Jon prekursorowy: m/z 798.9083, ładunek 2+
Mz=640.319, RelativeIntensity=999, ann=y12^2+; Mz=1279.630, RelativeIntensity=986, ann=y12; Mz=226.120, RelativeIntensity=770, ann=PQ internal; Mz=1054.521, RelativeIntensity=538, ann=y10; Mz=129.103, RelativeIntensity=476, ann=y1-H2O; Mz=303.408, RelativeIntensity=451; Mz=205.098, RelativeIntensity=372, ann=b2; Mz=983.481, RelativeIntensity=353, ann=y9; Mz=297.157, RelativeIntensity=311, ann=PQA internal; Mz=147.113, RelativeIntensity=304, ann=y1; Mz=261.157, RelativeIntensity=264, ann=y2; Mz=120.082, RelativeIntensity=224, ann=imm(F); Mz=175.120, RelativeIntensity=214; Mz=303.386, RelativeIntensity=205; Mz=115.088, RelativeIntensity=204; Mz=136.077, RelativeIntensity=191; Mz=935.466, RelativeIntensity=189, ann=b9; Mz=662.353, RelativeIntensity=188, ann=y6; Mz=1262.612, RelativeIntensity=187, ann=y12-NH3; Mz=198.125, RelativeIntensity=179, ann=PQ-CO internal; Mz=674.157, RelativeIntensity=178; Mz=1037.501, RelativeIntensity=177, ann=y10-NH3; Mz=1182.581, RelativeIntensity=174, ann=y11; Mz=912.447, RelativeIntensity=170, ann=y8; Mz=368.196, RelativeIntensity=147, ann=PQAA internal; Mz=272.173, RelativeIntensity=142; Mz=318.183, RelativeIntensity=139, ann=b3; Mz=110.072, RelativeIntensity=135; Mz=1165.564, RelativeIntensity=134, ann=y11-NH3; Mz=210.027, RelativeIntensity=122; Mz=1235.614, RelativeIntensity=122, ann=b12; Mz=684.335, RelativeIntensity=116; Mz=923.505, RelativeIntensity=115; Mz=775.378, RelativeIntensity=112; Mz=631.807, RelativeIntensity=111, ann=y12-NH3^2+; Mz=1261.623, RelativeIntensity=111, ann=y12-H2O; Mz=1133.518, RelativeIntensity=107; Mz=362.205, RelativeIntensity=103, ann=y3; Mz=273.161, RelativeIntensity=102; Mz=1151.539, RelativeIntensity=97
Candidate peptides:
1) FGIPQAAIDSVNTNK and a sodium ion in place of a proton (+21.982 Da), position not fixed by the fragments (0.90)
From protein: Probable isocitrate dehydrogenase [NAD] subunit alpha, mitochondrial (Idh3a, Q9VWH4)
Location: 94-108
Species: Drosophila melanogaster

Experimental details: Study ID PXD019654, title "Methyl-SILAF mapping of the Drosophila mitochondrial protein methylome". Taxonomy: Drosophila melanogaster. The proteins underwent trypsin digestion. Fragmented by HCD.